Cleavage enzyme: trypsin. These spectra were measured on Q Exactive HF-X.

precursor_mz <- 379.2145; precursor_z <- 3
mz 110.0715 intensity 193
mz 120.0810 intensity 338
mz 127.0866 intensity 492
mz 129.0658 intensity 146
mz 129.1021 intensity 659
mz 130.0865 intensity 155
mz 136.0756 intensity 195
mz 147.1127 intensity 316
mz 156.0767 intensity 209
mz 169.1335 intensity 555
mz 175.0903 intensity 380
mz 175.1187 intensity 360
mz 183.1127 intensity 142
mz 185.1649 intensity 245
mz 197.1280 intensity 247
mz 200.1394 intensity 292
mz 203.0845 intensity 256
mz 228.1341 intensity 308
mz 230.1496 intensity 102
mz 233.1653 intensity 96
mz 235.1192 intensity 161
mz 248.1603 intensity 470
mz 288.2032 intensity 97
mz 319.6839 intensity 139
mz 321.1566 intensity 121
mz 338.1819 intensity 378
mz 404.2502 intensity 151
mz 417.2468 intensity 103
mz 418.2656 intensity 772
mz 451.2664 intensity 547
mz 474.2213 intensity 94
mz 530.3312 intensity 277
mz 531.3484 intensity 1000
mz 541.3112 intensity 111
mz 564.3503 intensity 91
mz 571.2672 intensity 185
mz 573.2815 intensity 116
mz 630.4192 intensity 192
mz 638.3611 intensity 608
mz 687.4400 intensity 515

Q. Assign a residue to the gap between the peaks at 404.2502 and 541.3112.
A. The step is 137.0610; histidine (H) has residue mass 137.0589 and matches it.

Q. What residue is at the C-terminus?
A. Lysine, i.e. K.

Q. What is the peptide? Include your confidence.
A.
#1 AMVPVPHSGLK | high

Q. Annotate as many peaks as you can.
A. {"110.0715": "immonium H", "129.1021": "y1-H2O", "130.0865": "y1-NH3", "147.1127": "y1", "175.0903": "a2", "203.0845": "b2", "319.6839": "y6++", "404.2502": "y4", "541.3112": "y5", "638.3611": "y6"}